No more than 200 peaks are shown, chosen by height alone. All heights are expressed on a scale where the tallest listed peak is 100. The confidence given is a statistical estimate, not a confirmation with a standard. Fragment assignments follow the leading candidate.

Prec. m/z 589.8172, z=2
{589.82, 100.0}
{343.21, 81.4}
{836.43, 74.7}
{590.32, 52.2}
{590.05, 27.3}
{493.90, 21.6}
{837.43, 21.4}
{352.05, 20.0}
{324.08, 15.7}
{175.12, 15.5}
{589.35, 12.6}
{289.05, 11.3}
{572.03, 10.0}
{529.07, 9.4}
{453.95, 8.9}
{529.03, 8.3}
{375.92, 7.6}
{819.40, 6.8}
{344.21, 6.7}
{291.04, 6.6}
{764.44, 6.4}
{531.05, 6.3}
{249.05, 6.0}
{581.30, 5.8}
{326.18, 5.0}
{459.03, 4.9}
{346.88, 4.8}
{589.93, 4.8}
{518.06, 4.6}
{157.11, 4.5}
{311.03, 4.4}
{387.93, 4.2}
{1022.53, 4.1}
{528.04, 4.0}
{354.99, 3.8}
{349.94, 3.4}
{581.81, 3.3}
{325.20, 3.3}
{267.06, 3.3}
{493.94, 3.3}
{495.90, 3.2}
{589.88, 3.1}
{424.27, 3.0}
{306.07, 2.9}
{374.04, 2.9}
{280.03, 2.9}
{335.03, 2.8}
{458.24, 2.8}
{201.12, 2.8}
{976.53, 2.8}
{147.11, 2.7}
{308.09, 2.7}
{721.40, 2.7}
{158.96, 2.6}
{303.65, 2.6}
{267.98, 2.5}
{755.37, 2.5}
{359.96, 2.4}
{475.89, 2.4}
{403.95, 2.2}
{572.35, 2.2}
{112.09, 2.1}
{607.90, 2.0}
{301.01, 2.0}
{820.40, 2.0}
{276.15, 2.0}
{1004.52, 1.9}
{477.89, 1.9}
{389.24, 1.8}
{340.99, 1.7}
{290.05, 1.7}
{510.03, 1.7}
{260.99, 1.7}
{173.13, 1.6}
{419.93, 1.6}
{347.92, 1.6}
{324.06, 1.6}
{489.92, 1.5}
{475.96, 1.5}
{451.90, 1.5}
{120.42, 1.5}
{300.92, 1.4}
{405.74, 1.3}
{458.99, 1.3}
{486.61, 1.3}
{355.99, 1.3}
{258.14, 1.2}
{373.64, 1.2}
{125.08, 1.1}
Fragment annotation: 175.12 y1 +R, 343.21 y3 +PA, 458.24 y4 +D, 755.37 y7 +PAE, 1022.53 y10 +GPL, 424.27 b4, 721.40 b7 +PAE, 836.43 b8 +D, 1004.52 b10 +PA, 157.11 y1-18, 325.20 y3-18, 326.18 y3-17, 819.40 b8-17, 976.53 a10, 581.30 precursor-17^2, 589.82 precursor^2, 112.09 imm(R-17), 344.21 y3 13C, 581.81 precursor-17^2 13C, 820.40 b8-17 13C, 837.43 b8 13C
Top candidate: RGPLPAEDPAR
Probability: 99%
PTMs: none; Matched intensity: 50%; Bonds covered: 5 of 10; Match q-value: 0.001; Protein match: Plectin (Plec, Q9QXS1); Residues: 130-140; Species: Mus musculus

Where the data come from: The sample originates from Mus musculus. Sample conditions: strain: N2a; material: cell lysate; treatment: IgG control pull-down; medium: DMEM with 10% fetal bovine serum; extract: co-immunoprecipitation, in-gel trypsin digest. Protease: trypsin. Data were collected with HCD fragmentation on Q Exactive.